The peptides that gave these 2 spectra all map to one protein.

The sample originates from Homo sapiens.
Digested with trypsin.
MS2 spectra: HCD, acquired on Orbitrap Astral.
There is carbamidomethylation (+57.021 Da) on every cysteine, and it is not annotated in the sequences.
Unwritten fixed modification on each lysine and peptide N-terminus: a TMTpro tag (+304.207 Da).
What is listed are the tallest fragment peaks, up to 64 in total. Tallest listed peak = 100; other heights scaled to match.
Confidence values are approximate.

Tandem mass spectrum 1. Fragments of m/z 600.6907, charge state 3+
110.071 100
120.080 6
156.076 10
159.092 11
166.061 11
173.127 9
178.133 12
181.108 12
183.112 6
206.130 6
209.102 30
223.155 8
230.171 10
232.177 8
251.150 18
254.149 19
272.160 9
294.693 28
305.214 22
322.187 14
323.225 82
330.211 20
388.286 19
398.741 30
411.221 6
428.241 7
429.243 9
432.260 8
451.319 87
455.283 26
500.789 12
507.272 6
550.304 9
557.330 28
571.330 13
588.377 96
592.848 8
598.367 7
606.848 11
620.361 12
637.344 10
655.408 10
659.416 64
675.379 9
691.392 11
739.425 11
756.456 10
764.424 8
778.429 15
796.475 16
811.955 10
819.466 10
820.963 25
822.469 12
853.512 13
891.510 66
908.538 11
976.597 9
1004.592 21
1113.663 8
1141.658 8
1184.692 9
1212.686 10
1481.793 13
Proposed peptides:
  LSALSDLHAHK, secure
Fragment annotation: 110.071 = immonium H; 181.108 = HA-CO internal; 209.102 = HA internal; 223.155 = LH-CO internal; 251.150 = LH internal; 254.149 = SAL-H2O internal; 272.160 = SAL internal; 294.693 = y2++; 305.214 = tag ion; 322.187 = LHA internal; 330.211 = y3++; 398.741 = y4++; 451.319 = y1; 455.283 = y5++; 571.330 = b8++; 588.377 = y2; 606.848 = b9++; 659.416 = y3; 675.379 = b10++; 796.475 = y4; 891.510 = b6; 976.597 = a7; 1004.592 = b7; 1113.663 = a8; 1141.658 = b8; 1184.692 = a9; 1212.686 = b9

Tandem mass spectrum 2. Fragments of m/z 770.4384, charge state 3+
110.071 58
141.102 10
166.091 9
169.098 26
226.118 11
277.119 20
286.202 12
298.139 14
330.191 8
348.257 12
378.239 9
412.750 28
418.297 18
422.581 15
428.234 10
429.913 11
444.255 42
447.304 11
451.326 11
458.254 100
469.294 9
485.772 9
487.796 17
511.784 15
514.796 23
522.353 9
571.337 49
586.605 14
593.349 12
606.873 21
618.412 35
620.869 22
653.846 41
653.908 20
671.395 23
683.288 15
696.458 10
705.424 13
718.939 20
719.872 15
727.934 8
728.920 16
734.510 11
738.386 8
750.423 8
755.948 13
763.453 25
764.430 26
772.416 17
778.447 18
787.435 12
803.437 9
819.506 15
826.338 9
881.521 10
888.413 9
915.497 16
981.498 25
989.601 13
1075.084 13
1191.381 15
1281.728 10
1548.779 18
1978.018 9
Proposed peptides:
  LLSHCLLVTLAAHLPAEF, secure
Fragment annotation: 110.071 = immonium H; 277.119 = y2-H2O; 298.139 = PAE internal; 378.239 = b4++; 418.297 = b1; 458.254 = b5++; 514.796 = b6++; 571.337 = b7++; 618.412 = b3; 620.869 = b8++; 671.395 = b9++; 718.939 = b10-H2O++; 727.934 = b10++; 763.453 = b11++; 764.430 = prec-H2O+++; 915.497 = b5

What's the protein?
Hemoglobin subunit alpha (HBA1, P69905).

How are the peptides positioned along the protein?
LSALSDLHAHK (81-91), LLSHCLLVTLAAHLPAEF (101-118).

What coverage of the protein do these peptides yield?
They account for 29 of the protein's 142 residues (20%).